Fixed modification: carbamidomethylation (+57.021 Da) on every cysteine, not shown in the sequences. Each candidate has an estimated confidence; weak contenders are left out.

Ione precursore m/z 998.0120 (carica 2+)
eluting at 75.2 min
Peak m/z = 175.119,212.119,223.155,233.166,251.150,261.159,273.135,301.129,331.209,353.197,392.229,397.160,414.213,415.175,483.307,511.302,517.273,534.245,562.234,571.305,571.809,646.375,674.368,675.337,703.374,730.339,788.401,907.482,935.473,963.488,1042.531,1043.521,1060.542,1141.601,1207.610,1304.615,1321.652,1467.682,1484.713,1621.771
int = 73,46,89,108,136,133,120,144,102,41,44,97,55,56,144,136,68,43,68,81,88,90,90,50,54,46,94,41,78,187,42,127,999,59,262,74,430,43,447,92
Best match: FLLHYNFPPYSVGEVGR, probability 0.99
Chemical formula: C96H135N23O24; Mass error: +2.2 ppm; Explained intensity: 87%; Bond coverage: 11 of 16; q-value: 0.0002; Measured neutral mass: 1994.009 Da
Peak assignments:
  175.12 y1
  223.16 int(LH-28)
  233.17 a2
  251.15 int(LH)
  261.16 b2
  273.14 int(HY-28)
  301.13 int(HY)
  331.21 y3
  414.21 int(LHY)
  415.18 int(HYN)
  483.31 a4
  511.30 b4
  517.27 y5
  646.38 a5
  674.37 b5
  703.37 y7
  788.40 b6
  907.48 a7
  935.47 b7
  963.49 y9
  1042.53 y10-18
  1043.52 y10-17
  1060.54 y10
  1207.61 y11
  1304.62 y12-17
  1321.65 y12
  1467.68 y13-17
  1484.71 y13
  1621.77 y14

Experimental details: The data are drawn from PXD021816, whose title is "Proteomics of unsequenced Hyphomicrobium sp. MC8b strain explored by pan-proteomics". Biological source: Hyphomicrobium sp. MC8b. Sample details: strain: MC8b; material: cells; medium: mineral minimal medium; time: exponential phase; genome: PRJEB40967. Digestion: trypsin. The experiment used Q Exactive HF as its mass spectrometer.